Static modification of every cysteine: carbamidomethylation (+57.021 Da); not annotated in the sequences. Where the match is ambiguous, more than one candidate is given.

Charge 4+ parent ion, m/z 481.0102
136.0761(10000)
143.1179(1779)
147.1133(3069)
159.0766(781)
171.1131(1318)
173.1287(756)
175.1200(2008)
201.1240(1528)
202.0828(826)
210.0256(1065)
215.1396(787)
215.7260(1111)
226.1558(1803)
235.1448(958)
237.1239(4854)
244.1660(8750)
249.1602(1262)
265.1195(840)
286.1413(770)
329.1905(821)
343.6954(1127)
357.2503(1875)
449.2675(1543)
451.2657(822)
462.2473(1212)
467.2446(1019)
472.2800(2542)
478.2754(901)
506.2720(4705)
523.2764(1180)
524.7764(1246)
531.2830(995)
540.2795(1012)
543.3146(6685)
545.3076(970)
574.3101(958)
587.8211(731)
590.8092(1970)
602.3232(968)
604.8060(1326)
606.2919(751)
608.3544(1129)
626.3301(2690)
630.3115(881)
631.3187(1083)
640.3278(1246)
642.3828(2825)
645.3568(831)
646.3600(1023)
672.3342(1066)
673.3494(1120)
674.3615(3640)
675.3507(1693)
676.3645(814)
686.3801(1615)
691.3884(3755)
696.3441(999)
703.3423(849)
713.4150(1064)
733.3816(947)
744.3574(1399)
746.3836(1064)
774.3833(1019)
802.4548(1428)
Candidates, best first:
1. TRTFPAKEGGYAVADLPK (0.99)
Calculated mass: 1920.0105 Da | Bond coverage: 11 of 17 | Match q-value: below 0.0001 | Measured neutral mass: 1920.012 Da | Residues whose order the peaks leave open: T1-F4, P5-A6, E8-G10
Explained peaks:
136.0761(10000) "Imm-Y"
143.1179(1779) "int AV-28"
147.1133(3069) "y1"
159.0766(781) "unknown"
171.1131(1318) "int AV"
173.1287(756) "unknown"
175.1200(2008) "unknown"
201.1240(1528) "unknown"
202.0828(826) "unknown"
210.0256(1065) "unknown"
215.1396(787) "unknown"
215.7260(1111) "unknown"
226.1558(1803) "y2-18"
235.1448(958) "unknown"
237.1239(4854) "unknown"
244.1660(8750) "y2"
249.1602(1262) "unknown"
265.1195(840) "unknown"
286.1413(770) "int VAD"
329.1905(821) "unknown"
343.6954(1127) "unknown"
357.2503(1875) "y3"
449.2675(1543) "unknown"
451.2657(822) "unknown"
462.2473(1212) "unknown"
467.2446(1019) "unknown"
472.2800(2542) "y4"
478.2754(901) "a4"
506.2720(4705) "b4"
523.2764(1180) "b10(2+)"
524.7764(1246) "unknown"
531.2830(995) "unknown"
540.2795(1012) "int PAKEGG"
543.3146(6685) "y5"
545.3076(970) "unknown"
574.3101(958) "unknown"
587.8211(731) "unknown"
590.8092(1970) "unknown"
602.3232(968) "unknown"
604.8060(1326) "b11(2+)"
606.2919(751) "unknown"
608.3544(1129) "unknown"
626.3301(2690) "unknown"
630.3115(881) "unknown"
631.3187(1083) "b12-18(2+)"
640.3278(1246) "b12(2+)"
642.3828(2825) "y6"
645.3568(831) "unknown"
646.3600(1023) "unknown"
672.3342(1066) "unknown"
673.3494(1120) "unknown"
674.3615(3640) "b6"
675.3507(1693) "unknown"
676.3645(814) "unknown"
686.3801(1615) "unknown"
691.3884(3755) "unknown"
696.3441(999) "unknown"
703.3423(849) "unknown"
713.4150(1064) "y7"
733.3816(947) "unknown"
744.3574(1399) "unknown"
746.3836(1064) "unknown"
774.3833(1019) "b15-17(2+)"
802.4548(1428) "b7"

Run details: The specimen is from Ectocarpus siliculosus. Sample conditions: strain: Ec32; material: histones from isolated nuclei; extract: acid-extracted histones, SDS-PAGE gel band, protease digest. The digesting enzyme was trypsin. These are HCD spectra acquired on Q Exactive HF-X.